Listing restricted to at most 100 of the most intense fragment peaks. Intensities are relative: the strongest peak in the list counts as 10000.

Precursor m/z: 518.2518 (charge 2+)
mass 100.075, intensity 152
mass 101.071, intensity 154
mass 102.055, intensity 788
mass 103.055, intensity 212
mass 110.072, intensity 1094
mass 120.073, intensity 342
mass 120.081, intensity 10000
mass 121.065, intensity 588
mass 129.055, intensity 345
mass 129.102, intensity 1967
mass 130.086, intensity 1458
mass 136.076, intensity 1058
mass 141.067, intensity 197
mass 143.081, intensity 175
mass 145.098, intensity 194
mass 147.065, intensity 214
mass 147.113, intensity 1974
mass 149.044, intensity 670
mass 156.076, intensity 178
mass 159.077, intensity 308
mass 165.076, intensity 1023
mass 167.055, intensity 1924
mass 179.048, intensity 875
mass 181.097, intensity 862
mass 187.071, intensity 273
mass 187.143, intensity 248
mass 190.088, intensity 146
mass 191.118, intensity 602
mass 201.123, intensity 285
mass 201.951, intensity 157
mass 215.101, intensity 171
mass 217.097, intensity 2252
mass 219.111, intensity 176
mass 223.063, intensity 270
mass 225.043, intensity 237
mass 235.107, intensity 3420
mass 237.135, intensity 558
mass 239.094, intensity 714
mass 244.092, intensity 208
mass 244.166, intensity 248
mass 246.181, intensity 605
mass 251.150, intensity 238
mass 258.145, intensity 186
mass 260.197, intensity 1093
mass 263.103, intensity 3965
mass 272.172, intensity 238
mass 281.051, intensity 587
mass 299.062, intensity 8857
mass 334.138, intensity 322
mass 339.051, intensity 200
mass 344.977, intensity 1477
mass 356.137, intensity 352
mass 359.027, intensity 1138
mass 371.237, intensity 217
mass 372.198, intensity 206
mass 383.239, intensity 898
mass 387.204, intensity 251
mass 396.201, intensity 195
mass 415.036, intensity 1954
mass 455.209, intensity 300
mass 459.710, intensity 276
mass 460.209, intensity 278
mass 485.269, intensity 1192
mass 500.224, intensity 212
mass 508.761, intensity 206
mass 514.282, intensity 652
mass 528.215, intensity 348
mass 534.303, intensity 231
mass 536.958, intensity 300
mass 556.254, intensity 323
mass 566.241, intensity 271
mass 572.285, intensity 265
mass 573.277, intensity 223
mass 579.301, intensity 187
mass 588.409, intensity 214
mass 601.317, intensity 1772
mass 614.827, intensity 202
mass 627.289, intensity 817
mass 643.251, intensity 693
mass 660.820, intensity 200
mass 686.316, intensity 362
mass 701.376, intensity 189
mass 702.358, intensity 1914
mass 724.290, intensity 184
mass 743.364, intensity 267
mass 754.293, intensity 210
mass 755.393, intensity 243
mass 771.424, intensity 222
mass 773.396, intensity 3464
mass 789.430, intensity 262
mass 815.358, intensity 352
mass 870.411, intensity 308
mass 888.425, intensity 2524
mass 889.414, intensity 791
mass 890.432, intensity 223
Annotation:
147.113 y1 +K
246.181 y2 +V
383.239 y3 +H
514.282 y4 +M
601.317 y5 +S
702.358 y6 +T
773.396 y7 +A
387.204 y7^2
888.425 y8 +D
263.103 b2 +FD
334.138 b3 +A
129.102 y1-H2O
130.086 y1-NH3
755.393 y7-H2O
870.411 y8-H2O
235.107 a2
159.077 int(DA-CO)
187.071 int(DA)
237.135 int(HV)
356.137 int(SMH)
455.209 int(SMHV)
110.072 imm(H)
120.081 imm(F)
Rank 1: FDATSMHVK - confident
PTMs: none
Calculated mass: 1034.4855 Da
Observed mass: 1034.489 Da

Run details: Species: Homo sapiens. Sample conditions: material: colorectal tissue, microdissected cells (FFPE); clinical group: normal mucosa. Protein digestion was performed with trypsin. Peptide fragmentation: HCD.